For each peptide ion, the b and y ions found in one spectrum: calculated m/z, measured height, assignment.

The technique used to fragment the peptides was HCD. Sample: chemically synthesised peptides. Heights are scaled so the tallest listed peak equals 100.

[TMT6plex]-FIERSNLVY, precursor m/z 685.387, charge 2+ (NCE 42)
(182.081,24) y1 | (281.150,10) y2 | (377.239,80) b1
(388.237,33) b4^2+ | (431.753,10) b5^2+ | (488.774,86) b6^2+
(490.323,100) b2 | (545.316,37) b7^2+ | (594.851,16) b8^2+
(619.365,98) b3 | (751.410,41) y6 | (862.498,2) b5
(880.452,16) y7 | (976.541,24) b6 | (993.536,29) y8
(1089.625,8) b7

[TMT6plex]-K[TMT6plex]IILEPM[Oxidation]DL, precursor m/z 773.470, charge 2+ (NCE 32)
(247.129,4) y2 | (394.164,9) y3 | (463.844,29) b4^2+
(491.217,55) y4 | (528.365,100) b5^2+ | (576.891,33) b6^2+
(587.428,14) b1 | (620.260,1) y5 | (650.409,14) b7^2+
(700.512,14) b2 | (707.923,28) b8^2+ | (813.596,19) b3
(926.680,20) b4 | (1055.723,49) b5

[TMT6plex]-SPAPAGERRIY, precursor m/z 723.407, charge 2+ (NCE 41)
(182.081,5) y1 | (295.165,4) y2 | (317.202,100) b1
(414.255,4) b2 | (451.266,31) y3 | (481.264,8) y8^2+
(485.292,57) b3 | (498.277,8) b8^2+ | (576.328,20) b9^2+
(607.367,38) y4 | (632.870,5) b10^2+ | (653.382,17) b5
(710.403,15) b6 | (793.432,23) y6 | (839.446,23) b7
(961.521,24) y8 | (995.547,9) b8 | (1032.558,7) y9
(1129.611,40) y10

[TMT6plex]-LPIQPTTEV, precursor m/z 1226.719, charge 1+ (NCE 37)
(247.129,2) y2 | (343.254,100) b1 | (348.177,4) y3
(440.307,25) b2 | (449.224,2) y4 | (546.277,16) y5
(553.391,32) b3 | (674.336,1) y6 | (681.450,31) b4
(879.550,2) b6 | (884.472,2) y8 | (1109.640,1) b8